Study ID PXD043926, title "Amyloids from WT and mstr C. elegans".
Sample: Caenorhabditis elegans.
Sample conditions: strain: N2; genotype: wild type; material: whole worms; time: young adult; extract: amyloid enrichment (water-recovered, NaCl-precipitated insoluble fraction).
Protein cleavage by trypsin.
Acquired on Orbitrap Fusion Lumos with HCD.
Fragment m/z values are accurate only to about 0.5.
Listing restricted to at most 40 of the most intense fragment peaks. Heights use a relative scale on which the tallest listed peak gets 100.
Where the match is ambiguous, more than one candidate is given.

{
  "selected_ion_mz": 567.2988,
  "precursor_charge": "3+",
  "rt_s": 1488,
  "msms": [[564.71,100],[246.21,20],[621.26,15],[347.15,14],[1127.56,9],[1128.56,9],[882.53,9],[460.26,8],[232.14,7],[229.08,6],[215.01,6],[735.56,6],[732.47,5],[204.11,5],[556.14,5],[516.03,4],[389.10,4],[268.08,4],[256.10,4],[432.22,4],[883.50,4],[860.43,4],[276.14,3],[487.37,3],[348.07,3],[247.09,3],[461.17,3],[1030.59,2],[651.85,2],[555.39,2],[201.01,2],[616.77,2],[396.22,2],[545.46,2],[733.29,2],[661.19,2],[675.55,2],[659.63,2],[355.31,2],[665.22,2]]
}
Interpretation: AC[+57.0215]DLIPGLQGSKVDAR 99%
PTMs: carbamidomethylation on C2 | Precursor mass error: +1.3 ppm | Matched intensity: 71% | Backbone bonds with an ion: 8 of 15 | Source protein: Dimethylglycine dehydrogenase, mitochondrial (CELE_Y37E3.17, A0A486WWC6) | Location: 340-355
Annotated peaks: 246.21: y2; 732.47: y7; 860.43: y8; 487.37: y9^2+; 1030.59: y10; 516.03: y10^2+; 1127.56: y11; 564.71: y11^2+; 232.14: b2; 347.15: b3; 229.08: y2-NH3; 204.11: a2; 432.22: a4; 460.26: y4 or b4; 621.26: y12^2+ or b12^2+; 733.29: y7 iso1